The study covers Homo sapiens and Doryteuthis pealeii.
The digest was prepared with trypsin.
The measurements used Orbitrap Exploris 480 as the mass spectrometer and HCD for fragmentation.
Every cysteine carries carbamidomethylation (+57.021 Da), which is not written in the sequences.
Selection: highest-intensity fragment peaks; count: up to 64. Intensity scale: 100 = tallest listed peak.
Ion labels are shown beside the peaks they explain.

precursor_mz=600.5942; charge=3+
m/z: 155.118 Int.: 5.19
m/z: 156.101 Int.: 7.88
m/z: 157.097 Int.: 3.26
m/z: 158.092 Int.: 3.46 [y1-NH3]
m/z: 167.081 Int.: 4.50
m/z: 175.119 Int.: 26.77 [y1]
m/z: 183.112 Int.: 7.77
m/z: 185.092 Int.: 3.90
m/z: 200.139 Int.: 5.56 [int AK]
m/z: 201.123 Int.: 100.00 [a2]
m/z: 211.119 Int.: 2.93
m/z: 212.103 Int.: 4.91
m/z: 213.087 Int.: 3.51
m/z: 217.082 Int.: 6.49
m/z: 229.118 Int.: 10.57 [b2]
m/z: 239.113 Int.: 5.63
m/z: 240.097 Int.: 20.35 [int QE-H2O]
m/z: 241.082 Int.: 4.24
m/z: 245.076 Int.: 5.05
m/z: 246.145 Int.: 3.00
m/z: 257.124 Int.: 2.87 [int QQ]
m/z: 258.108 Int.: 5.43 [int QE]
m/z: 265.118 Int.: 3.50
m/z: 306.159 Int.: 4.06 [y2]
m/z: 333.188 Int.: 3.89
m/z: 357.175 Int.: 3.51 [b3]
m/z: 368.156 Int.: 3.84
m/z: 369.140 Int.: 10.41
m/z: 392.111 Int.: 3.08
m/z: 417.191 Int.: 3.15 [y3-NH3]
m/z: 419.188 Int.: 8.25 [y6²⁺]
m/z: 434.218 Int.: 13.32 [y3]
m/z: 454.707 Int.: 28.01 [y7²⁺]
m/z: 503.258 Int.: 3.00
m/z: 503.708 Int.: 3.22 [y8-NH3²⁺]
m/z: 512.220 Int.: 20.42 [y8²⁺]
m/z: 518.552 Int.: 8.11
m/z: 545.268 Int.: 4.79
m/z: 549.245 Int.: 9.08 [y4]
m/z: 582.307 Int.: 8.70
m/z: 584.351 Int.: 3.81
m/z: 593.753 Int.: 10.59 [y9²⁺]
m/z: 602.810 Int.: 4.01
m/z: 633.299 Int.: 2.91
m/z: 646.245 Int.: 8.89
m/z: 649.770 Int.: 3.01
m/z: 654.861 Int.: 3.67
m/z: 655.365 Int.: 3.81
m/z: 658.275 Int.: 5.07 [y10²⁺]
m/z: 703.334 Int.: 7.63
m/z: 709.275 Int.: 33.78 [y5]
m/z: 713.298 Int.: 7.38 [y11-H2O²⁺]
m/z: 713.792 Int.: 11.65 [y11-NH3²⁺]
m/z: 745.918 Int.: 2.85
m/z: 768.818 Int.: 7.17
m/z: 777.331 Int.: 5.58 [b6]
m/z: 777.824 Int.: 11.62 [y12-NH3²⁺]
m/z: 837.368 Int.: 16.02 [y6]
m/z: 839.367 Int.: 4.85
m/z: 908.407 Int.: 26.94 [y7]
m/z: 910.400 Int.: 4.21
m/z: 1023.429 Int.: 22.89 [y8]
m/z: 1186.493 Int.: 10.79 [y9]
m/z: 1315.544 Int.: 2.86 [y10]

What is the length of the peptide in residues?
A total of 14 residues.

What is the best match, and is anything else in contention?
* DIQQEYDAKCDQMR: 0.99

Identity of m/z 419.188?
The peak at m/z 419.188 is the ion y6²⁺, which here means the last 6 residues (KCDQMR), charge 2+.

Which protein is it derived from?
60 kDa neurofilament protein (Q01240, Doryteuthis pealeii), residues 309 to 322 (shared; other genes: 2).

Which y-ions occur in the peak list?
y1, y2, y3, y4, y5, y6, y7, y8, y9 and y10.

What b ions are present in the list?
b2, b3 and b6.